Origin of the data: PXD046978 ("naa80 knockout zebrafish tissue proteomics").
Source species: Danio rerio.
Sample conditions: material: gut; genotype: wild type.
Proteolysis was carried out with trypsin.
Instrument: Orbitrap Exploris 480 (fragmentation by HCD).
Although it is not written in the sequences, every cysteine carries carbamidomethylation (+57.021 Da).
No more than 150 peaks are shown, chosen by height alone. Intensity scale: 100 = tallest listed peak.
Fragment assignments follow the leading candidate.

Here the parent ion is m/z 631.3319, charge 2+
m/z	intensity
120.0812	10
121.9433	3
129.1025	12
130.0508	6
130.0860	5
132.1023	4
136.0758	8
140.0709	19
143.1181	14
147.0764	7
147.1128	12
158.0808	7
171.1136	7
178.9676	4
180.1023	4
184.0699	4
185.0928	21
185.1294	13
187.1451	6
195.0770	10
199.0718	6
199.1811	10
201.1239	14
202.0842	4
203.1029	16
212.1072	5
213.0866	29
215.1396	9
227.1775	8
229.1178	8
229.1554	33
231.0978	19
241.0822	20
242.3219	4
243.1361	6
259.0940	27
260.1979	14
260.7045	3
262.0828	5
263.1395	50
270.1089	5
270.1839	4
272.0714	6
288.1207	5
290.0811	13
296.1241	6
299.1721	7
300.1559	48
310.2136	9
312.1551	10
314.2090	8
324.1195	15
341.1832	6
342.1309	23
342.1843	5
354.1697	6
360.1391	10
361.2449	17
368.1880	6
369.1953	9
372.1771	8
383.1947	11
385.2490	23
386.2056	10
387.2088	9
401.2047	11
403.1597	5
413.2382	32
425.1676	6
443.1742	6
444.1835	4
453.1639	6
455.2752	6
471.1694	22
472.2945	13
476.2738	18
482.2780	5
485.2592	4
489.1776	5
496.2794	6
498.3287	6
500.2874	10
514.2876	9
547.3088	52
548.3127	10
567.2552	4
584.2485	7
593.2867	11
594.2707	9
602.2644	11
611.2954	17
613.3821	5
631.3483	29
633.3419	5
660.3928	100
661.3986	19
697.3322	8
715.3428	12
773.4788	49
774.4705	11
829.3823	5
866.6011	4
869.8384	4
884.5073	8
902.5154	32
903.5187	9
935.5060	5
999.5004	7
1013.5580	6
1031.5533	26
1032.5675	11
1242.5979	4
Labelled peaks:
ion	m/z
y1	147.11
y2	260.20
y3	361.24
y4	476.27
y5	547.31
y6	660.39
y7	773.48
y8	902.52
y9	1031.55
b2	231.10
b3	360.14
b4	489.18
b5	602.26
b6	715.34
y1-18	129.10
y1-17	130.09
y8-18	884.51
y9-18	1013.56
b2-18	213.09
b3-18	342.13
b4-18	471.17
b5-18	584.25
b6-18	697.33
a2	203.10
int ADT-18	270.11
int ADT	288.12
int LAD	300.16
int EEI	372.18
int LADT	401.20
int ILAD	413.24
int EEIL	485.26
y5 iso1	548.31
y6 iso1	661.40
y8 iso1	903.52
First choice: ETEEILADTLK
Confidence: 99%
Molecular formula: C54H92N12O22; Monoisotopic mass: 1260.6449 Da; Precursor mass error: +3.4 ppm; Share of listed intensity explained: 47%; From protein: Eukaryotic translation initiation factor 6 (eif6, Q6ZM19)